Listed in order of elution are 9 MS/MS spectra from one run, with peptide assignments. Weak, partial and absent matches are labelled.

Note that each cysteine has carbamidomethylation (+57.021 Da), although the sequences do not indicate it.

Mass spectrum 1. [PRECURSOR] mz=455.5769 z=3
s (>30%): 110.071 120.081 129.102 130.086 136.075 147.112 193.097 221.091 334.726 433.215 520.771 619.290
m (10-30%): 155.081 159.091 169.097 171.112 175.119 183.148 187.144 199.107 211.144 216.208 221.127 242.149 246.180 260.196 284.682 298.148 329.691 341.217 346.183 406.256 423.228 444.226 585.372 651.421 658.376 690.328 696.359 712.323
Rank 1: NPLGSTHPEATLK
Conf.: 90%
Fragment assignments: 110.071 immonium H | 129.102 y1-H2O | 130.086 y1-NH3 | 147.112 y1 | 260.196 y2 | 329.691 y6^2+ | 520.771 y10^2+ | 658.376 y6

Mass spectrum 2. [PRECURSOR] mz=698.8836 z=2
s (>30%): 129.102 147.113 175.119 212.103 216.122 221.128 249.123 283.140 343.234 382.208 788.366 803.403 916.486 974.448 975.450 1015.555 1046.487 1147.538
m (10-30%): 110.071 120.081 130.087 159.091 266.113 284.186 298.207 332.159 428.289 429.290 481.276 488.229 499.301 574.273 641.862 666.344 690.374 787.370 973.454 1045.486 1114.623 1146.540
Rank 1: NPAVVLHGYEAVK
Conf.: 99%
Fragment assignments: 110.071 immonium H | 129.102 y1-H2O | 130.087 y1-NH3 | 147.113 y1 | 212.103 b2 | 266.113 b3-NH3 | 283.140 b3 | 382.208 b4 | 481.276 b5 | 641.862 y12^2+ | 666.344 y6 | 690.374 precursor-NH3^2+ | 803.403 y7 | 916.486 y8 | 1015.555 y9 | 1114.623 y10

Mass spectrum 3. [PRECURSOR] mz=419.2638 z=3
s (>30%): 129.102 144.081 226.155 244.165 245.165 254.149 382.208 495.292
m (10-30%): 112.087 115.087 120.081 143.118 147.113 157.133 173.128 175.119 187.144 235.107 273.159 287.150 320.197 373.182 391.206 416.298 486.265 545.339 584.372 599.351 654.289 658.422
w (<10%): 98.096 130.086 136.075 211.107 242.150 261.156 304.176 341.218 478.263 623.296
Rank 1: LKNELLEIKR
Conf.: 85%
Fragment assignments: 112.087 immonium R-NH3 | 175.119 y1 | 416.298 y3 | 545.339 y4 | 658.422 y5

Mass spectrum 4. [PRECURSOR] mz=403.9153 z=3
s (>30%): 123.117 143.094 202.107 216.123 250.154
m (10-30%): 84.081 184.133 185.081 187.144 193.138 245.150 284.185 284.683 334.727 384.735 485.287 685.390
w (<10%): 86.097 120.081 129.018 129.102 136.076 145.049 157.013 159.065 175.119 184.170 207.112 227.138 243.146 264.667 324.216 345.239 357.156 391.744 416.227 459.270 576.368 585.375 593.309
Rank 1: KGLVDQPLALR
Conf.: 60%
Fragment assignments: 84.081 immonium K-NH3 | 86.097 immonium L/I | 175.119 y1

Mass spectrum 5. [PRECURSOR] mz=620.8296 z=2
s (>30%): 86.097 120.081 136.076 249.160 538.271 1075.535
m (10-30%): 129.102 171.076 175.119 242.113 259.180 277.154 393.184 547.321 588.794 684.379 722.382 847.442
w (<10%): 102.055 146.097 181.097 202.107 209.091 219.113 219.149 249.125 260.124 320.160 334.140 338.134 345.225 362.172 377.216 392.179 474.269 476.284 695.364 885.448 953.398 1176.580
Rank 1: VFDAIMNFRK
Conf.: 60%
Fragment assignments: 86.097 immonium L/I | 120.081 immonium F | 129.102 y1-H2O | 219.149 a2 | 362.172 b3 | 695.364 y5
Another precursor seems to contribute: IYSTAFTPMYHAVTTR, 3+, precursor 620.31. Ions: 175.119 y1 | 277.154 b2 | 377.216 y3 | 476.284 y4 | 547.321 y5 | 684.379 y6 | 847.442 y7 | 1075.535 y9 | 1176.580 y10

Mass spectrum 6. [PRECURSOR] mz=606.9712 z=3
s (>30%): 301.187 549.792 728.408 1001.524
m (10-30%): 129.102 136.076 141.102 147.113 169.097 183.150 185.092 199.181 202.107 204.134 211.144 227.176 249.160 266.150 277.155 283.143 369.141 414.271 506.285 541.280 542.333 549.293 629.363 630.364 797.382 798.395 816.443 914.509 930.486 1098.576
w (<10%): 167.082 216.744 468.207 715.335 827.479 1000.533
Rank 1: ILYLFYEDM(ox)KENPK
Conf.: 60%
Fragment assignments: 129.102 y1-H2O | 136.076 immonium Y | 147.113 y1 | 199.181 a2 | 227.176 b2 | 715.335 y11^2+
Another precursor seems to contribute: DSPSVWAAVPGK, 2+, precursor 607.32. Ions: 204.134 y2 | 301.187 y3 | 542.333 y6 | 728.408 y7 | 827.479 y8 | 914.509 y9

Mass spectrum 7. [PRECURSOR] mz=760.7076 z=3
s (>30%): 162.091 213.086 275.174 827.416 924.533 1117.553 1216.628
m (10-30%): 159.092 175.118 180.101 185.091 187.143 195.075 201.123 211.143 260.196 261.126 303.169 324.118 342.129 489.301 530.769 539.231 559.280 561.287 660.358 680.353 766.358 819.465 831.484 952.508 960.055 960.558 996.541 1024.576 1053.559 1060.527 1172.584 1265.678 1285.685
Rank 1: IM(ox)MFIGGPATQGPGM(ox)VVGDELK
Conf.: 85%
Could also be: IMM(ox)FIGGPATQGPGM(ox)VVGDELK, probability 5%
Fragment assignments (best match): 260.196 y2 | 261.126 b2 | 530.769 y10^2+ | 539.231 b4 | 559.280 y11^2+ | 561.287 y5 | 660.358 y6 | 766.358 b7 | 1053.559 y11-CH4SO | 1060.527 y10 | 1117.553 y11

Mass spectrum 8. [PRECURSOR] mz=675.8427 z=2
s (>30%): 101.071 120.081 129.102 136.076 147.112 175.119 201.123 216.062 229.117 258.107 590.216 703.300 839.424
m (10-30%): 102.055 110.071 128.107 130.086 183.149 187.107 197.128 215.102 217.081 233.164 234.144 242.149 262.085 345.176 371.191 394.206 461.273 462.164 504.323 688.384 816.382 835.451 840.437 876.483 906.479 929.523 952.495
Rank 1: DLTDAFLAEVEK
Conf.: 90%
Fragment assignments: 102.055 immonium E | 120.081 immonium F | 129.102 y1-H2O | 130.086 y1-NH3 | 147.112 y1 | 201.123 a2 | 229.117 b2 | 688.384 y6 | 835.451 y7 | 906.479 y8
Another precursor seems to contribute: NM(ox)AEQIIQEIYSQVQSK, 3+, precursor 675.67. Ions: 234.144 y2 | 262.085 b2 | 461.273 y4 | 462.164 b4 | 590.216 b5 | 703.300 b6 | 816.382 b7 | 839.424 y7

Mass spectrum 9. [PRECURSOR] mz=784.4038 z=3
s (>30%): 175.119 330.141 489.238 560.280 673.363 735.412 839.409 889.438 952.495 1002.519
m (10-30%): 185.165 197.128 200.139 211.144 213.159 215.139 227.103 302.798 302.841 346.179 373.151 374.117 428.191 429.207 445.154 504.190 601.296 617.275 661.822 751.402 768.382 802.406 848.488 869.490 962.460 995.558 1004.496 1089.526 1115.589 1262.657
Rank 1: SNQVTAPEYVFLISELAGEQR
Conf.: 99%
Fragment assignments: 175.119 y1 | 227.103 internal PE | 330.141 b3 | 429.207 b4 | 489.238 y4 | 560.280 y5 | 601.296 b6 | 673.363 y6 | 802.406 y7 | 889.438 y8 | 1002.519 y9 | 1089.526 b10 | 1115.589 y10 | 1262.657 y11

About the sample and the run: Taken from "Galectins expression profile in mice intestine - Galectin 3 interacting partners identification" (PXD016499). Sampled organism(s): Mus musculus. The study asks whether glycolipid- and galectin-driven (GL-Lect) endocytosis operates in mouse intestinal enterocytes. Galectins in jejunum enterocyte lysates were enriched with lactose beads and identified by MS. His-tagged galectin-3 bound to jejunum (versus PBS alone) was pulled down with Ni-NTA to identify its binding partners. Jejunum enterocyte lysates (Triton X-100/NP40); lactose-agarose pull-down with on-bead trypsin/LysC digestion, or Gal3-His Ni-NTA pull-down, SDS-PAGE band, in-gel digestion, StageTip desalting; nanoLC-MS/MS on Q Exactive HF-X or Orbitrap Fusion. The sample: strain: C57BL/6; material: jejunum enterocytes. The peptides result from digestion with trypsin. How were the ions fragmented? By HCD.